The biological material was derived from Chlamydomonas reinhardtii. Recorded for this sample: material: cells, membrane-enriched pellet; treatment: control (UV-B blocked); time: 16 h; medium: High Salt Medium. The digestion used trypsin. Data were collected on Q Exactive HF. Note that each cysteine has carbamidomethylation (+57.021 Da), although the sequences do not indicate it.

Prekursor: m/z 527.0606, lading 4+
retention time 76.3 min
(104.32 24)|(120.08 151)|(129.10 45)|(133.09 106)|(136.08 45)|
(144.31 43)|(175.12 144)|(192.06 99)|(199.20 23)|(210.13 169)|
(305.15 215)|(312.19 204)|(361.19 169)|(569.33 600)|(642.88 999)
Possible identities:
* AAQVALPAVFTAPIRPDIVR - 0.60
Precursor neutral mass: 2104.213 Da
Assignments: 120.08 = immonium F | 175.12 = y1 | 569.33 = y10(2+) | 642.88 = y11(2+)